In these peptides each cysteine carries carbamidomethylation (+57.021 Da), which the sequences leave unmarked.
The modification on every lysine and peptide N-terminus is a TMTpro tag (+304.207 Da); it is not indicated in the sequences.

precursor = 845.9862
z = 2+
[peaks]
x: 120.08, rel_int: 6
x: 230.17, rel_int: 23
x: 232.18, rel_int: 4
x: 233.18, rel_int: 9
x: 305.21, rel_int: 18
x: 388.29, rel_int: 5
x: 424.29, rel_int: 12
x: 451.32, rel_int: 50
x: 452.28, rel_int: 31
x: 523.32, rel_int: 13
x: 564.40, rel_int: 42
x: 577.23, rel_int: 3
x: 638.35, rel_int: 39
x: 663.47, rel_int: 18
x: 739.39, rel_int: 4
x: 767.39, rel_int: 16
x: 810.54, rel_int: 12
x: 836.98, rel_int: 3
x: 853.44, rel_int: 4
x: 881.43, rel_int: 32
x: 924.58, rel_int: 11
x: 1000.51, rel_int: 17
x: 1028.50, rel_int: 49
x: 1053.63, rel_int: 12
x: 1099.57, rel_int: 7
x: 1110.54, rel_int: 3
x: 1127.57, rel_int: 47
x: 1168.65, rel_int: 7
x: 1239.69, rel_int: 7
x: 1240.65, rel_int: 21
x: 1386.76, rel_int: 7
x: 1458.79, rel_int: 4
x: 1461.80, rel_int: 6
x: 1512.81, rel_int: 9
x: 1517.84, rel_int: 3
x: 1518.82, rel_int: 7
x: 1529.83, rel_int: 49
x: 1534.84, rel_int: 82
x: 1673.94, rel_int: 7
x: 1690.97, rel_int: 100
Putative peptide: FADENFVLK, probability 0.99
Modified residues: only the fixed ones; Elemental formula: C67[13C]14H125N13[15N]4O21; Monoisotopic mass: 1689.9587 Da; Intensity explained: 73%; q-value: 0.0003; Source protein: Peptidyl-prolyl cis-trans isomerase (PPIA, A0A9F2QTF1); Location: 83-91; Order taken from the database: none
Annotation:
120.08: immonium F
305.21: tag ion
424.29: a1
451.32: y1
452.28: b1
523.32: b2
564.40: y2
638.35: b3
663.47: y3
739.39: a4
767.39: b4
810.54: y4
836.98: prec-18^2
853.44: a5
881.43: b5
924.58: y5
1000.51: a6
1028.50: b6
1053.63: y6
1099.57: a7
1110.54: b7-17
1127.57: b7
1168.65: y7
1239.69: y8
1240.65: b8
1690.97: prec

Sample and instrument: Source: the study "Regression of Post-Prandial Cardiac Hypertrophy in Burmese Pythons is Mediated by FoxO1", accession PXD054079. Taxonomy: Python bivittatus. The sample: material: heart ventricle tissue; mixed: pooled feeding timepoints (TMT multiplex). Enzyme: trypsin. Instrument used: Q Exactive HF-X. Processing: isotope clusters collapsed and converted to charge 1; other peaks left as measured.